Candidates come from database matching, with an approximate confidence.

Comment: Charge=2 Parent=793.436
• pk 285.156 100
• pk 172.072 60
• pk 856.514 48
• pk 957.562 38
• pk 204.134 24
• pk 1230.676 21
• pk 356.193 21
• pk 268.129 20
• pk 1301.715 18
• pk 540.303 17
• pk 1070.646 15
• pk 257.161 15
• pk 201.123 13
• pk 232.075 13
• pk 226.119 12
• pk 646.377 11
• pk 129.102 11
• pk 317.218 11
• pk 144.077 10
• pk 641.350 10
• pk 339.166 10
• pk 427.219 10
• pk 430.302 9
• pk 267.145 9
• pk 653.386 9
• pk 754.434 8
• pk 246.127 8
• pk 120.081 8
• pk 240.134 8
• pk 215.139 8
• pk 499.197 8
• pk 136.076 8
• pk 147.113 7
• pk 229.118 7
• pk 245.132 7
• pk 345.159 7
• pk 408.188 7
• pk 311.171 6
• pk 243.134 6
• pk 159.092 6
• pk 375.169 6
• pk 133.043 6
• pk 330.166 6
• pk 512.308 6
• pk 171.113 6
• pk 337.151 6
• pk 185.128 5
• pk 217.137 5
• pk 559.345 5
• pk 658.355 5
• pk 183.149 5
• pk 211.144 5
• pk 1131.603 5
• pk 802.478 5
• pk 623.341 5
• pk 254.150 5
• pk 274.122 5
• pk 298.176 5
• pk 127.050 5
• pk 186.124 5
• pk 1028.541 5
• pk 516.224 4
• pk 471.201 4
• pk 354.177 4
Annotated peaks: y1-H2O 129.10; imm(C(cam)) 133.04; a2 144.08; y1 147.11; GL internal 171.11; b2 172.07; PL-CO internal 183.15; LA internal 185.13; y2-H2O 186.12; LS internal 201.12; y2 204.13; PL internal 211.14; IT internal 215.14; AC[Carbamidomethyl] internal 232.08; EL internal 243.13; C[Carbamidomethyl]I-CO internal 246.13; a3 257.16; b3-H2O 267.15; b3-NH3 268.13; C[Carbamidomethyl]I internal 274.12; b3 285.16; PLS internal 298.18; y3 317.22; LSE internal 330.17; b4-NH3 339.17; LAC[Carbamidomethyl] internal 345.16; b4 356.19; C[Carbamidomethyl]IT internal 375.17; PLSE internal 427.22; y4 430.30; b5-NH3 499.20; b5 516.22; PLSEL internal 540.30; y5 559.35; y6 646.38; PLSELI internal 653.39; y8 856.51; y9 957.56; y10 1070.65; y11 1230.68; y12 1301.72
Top hit: NGLAC[Carbamidomethyl]ITPLSELIGK (prob. 99%)
Mods: carbamidomethylation on C5; Chemical formula: C69H120N18O22S; Calculated monoisotopic mass: 1584.8545 Da; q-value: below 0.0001; Source protein: Succinate dehydrogenase iron-sulfur subunit (sdhB, B6EHV3); Residues: 71-85; Protein's organism: Aliivibrio salmonicida; Stretches of unproven order: N1-G2, P8-L9

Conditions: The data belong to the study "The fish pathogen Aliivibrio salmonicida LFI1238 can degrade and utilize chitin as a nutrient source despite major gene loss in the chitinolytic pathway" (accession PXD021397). Source species: Aliivibrio salmonicida LFI1238. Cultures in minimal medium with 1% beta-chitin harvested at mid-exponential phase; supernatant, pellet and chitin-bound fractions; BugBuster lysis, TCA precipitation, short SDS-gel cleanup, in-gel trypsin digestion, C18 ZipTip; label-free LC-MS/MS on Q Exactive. Recorded for this sample: strain: LFI1238; medium: minimal medium with 1% beta-chitin as sole carbon source; time: mid-exponential phase. Enzyme: trypsin. The mass spectrometer used was Q Exactive, with HCD as the fragmentation method.